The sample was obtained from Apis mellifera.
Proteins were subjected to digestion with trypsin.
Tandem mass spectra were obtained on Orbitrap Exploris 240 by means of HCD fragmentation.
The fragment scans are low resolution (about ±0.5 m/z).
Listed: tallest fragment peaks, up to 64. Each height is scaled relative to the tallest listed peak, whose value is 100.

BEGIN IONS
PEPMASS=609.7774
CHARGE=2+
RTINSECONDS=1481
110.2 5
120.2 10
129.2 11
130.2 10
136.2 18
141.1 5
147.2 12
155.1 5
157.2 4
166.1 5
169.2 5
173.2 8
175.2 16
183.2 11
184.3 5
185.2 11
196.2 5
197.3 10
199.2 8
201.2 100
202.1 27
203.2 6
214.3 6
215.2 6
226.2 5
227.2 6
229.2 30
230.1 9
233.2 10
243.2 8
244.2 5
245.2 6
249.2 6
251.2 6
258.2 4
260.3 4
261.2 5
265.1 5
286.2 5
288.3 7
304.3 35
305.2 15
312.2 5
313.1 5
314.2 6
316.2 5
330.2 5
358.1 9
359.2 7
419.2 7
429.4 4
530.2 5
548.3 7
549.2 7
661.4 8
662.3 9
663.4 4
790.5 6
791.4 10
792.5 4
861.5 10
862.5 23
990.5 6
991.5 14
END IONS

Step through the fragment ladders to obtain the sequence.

Charge 2+ and m/z 609.7774 put the neutral mass of the precursor at 1217.540 Da.

y-ion ladder, read starting at the C-terminus, from H2O plus a proton (19.018):
y1 175.2: +156.2 = R
y2 304.3: +129.1 = E
y3 419.2: +114.9 = D
y4 548.3: +129.1 = E
y5 661.4: +113.1 = L/I
y6 790.5: +129.1 = E
y7 861.5: +71.0 = A
y8 990.5: +129.0 = E
Difference between MH+ and the last y ion: 228.0 = a gap (could be D + L/I, or E + V, or M + P, or N + N, in either order)

Reading the b ions from the N-terminus, with a proton (1.007) as the start:
b2 229.2: +228.2 = a gap (could be D + L/I, or E + V, or M + P, or N + N, in either order)
b3 358.1: +128.9 = E
b4 429.4: +71.3 = A

Partial sequence: {228.2}EAELEDER. Each L may be isoleucine.

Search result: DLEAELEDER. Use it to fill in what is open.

- DL: calculated 228.111, observed 228.2
Whole peptide: calculated 1217.541 Da, measured 1217.540.

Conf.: confident
Assignments:
| m/z | ion |
|---|---|
| 201.2 | a2 |
| 304.3 | y2 |
| 229.2 | b2 |
| 175.2 | y1 |
| 861.5 | y7 |
| 358.1 | b3 |
| 661.4 | y5 |
| 419.2 | y3 |
| 548.3 | y4 |
| 790.5 | y6 |
| 990.5 | y8 |
| 330.2 | a3 |
| 286.2 | y2-H2O |
| 429.4 | b4 |
| 157.2 | y1-H2O |